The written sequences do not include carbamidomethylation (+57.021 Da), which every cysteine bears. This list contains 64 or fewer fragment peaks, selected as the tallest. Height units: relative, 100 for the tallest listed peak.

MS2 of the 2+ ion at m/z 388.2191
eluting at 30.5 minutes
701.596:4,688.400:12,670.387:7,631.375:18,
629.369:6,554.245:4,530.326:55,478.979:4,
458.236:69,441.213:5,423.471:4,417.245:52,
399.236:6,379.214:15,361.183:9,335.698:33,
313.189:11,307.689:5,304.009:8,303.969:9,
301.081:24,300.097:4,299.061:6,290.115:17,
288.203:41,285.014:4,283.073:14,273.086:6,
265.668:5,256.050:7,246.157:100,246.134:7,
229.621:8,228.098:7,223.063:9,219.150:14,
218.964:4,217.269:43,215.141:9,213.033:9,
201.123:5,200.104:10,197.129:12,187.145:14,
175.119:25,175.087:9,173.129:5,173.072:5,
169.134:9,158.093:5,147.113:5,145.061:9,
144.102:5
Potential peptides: {"SGTLEIR": "very high, 99%"}
Molecular formula: C32H58N10O12
Theoretical neutral mass: 774.4236 Da
Precursor mass error: +0.1 ppm
Neutral mass: 774.424 Da
Stretches of unproven order: none
Ions assigned:
145.061  b2
158.093  y1-NH3
175.119  y1
228.098  b3-H2O
265.668  y4²⁺
288.203  y2
335.698  y6-H2O²⁺
379.214  precursor-H2O²⁺
399.236  y3-H2O
417.245  y3
530.326  y4
631.375  y5
670.387  y6-H2O
688.400  y6

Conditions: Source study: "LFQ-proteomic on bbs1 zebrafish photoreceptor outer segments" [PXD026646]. The sample was sourced from Danio rerio. Conditions of this sample: material: photoreceptor outer segments (retina); genotype: bbs1 knockout; time: adult, 5 months; extract: sucrose gradient enriched outer segments. Protease: trypsin. Fragmentation by HCD; spectra measured on Q Exactive HF.